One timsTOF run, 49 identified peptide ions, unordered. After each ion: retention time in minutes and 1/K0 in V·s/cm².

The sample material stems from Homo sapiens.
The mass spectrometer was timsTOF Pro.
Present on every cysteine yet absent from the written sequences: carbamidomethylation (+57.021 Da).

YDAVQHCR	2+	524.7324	4.6	0.847
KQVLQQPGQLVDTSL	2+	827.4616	60.6	1.077
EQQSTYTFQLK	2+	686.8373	46.5	0.991
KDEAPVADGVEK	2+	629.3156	20.8	0.925
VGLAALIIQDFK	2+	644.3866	92.9	0.973
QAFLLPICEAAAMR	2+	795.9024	82.4	1.057
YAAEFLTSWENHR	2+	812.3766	60.7	1.092
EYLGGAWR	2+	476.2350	42.5	0.822
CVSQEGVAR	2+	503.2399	15.6	0.815
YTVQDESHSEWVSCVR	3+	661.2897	45.0	0.851
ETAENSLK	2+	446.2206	8.6	0.802
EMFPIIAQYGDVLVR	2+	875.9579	96.2	1.107
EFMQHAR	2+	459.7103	12.1	0.798
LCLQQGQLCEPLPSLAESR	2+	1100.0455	71.4	1.242
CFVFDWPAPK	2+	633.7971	77.2	0.919
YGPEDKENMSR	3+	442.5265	20.1	0.768
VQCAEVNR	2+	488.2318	14.2	0.832
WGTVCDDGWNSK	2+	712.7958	45.4	0.972
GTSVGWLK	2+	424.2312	40.4	0.776
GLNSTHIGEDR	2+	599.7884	20.9	0.923
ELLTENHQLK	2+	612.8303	29.5	0.949
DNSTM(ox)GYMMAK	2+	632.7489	33.1	0.918
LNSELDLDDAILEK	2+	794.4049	71.8	1.055
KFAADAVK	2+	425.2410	15.2	0.795
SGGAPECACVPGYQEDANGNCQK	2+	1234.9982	37.9	1.214
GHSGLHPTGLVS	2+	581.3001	28.0	0.900
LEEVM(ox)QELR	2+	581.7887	34.8	0.918
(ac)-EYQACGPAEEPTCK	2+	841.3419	36.1	1.042
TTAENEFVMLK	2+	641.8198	54.1	0.957
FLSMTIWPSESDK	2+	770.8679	77.2	1.018
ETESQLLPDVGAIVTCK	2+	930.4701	77.4	1.134
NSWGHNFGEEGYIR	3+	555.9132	45.6	0.834
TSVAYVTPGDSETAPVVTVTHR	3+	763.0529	52.8	0.987
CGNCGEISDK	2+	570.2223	12.1	0.856
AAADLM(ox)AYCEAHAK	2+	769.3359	30.4	1.058
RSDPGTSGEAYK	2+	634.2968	11.2	0.886
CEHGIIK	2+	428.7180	3.9	0.779
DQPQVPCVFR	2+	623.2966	55.4	0.915
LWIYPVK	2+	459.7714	61.3	0.855
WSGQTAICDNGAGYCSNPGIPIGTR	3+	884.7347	62.6	1.013
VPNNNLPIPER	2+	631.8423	43.8	0.926
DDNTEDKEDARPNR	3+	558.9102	8.8	0.809
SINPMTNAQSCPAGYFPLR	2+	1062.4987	70.3	1.200
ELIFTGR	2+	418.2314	43.7	0.810
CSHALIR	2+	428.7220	5.4	0.778
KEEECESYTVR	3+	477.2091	19.2	0.773
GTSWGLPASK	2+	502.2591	41.0	0.837
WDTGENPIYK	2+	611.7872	45.0	0.936
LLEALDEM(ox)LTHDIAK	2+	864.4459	70.9	1.169